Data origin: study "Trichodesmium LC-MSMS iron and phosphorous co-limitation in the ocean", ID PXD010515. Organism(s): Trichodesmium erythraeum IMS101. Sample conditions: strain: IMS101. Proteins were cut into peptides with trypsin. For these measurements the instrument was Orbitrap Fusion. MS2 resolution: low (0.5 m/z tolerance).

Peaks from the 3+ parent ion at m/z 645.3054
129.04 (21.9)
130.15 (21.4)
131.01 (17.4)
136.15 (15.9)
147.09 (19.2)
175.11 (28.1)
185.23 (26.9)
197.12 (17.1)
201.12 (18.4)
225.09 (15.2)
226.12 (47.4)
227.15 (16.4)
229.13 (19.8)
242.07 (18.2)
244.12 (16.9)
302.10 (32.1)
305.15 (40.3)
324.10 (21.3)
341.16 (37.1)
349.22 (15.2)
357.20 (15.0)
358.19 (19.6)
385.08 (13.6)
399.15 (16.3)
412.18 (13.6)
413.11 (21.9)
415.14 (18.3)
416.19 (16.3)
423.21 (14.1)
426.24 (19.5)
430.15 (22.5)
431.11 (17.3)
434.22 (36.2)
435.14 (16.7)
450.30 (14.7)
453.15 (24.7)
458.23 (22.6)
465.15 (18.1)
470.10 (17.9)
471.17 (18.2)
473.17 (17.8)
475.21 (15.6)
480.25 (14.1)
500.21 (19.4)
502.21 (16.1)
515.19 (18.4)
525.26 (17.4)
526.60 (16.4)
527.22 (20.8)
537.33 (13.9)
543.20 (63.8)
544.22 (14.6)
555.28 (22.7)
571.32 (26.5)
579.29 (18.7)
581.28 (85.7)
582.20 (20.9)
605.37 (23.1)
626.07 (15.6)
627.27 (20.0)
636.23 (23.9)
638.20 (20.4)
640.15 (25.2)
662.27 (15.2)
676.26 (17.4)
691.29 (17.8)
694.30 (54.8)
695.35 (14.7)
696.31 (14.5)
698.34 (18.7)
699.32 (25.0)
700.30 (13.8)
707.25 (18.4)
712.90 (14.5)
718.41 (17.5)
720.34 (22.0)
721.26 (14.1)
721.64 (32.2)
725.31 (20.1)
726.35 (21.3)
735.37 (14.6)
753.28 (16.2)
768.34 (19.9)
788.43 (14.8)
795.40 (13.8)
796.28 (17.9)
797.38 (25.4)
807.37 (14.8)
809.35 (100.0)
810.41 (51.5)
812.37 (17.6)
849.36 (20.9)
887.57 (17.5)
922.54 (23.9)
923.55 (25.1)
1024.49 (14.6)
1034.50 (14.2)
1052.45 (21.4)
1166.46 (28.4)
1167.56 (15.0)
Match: LQDGEPQDELDIFEGTK 99%
Mods: none
Molecular formula: C83H128N20O33
Monoisotopic mass: 1932.8953 Da
Precursor mass error: -0.5 ppm
Bond coverage: 12 of 16
Protein match: Hemolysin-type calcium-binding region (Tery_0419, Q119E3)
Protein's organism: Trichodesmium erythraeum
Peaks accounted for:
- 129.04: y1-H2O+
- 147.09: y1+
- 225.09: b2-NH3+
- 242.07: b2+
- 305.15: y3+
- 357.20: b3+
- 434.22: y4+
- 543.20: b5+
- 544.22: b5+ isotope
- 581.28: y5+
- 582.20: y5+ isotope
- 640.15: b6+
- 694.30: y6+
- 695.35: y6+ isotope
- 768.34: b7+
- 809.35: y7+
- 810.41: y7+ isotope
- 922.54: y8+
- 1166.46: y10+
- 1167.56: y10+ isotope